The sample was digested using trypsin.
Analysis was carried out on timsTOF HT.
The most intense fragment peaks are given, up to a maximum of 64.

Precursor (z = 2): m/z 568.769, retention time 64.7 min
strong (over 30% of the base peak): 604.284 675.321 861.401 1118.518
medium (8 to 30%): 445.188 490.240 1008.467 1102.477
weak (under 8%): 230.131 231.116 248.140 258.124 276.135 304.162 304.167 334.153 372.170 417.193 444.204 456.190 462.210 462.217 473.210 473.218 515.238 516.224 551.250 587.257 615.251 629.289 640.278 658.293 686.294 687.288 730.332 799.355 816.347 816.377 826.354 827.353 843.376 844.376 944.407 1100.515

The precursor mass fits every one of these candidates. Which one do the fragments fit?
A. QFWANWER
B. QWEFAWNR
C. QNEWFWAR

A, which is QFWANWER. Number of matched b and y ions: 8 for A, 1 for B and 1 for C.

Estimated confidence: 0.99
Fragment matches:
304.162: y2
490.240: y3
604.284: y4
675.321: y5
861.401: y6
1008.467: y7
276.135: b2
462.217: b3
473.218: y3-NH3
587.257: y4-NH3
658.293: y5-NH3
844.376: y6-NH3
258.124: b2-H2O
444.204: b3-H2O
445.188: b3-NH3
515.238: b4-H2O
516.224: b4-NH3
629.289: b5-H2O
816.347: b6-NH3
944.407: b7-H2O
248.140: a2
334.153: FW internal
372.170: WAN internal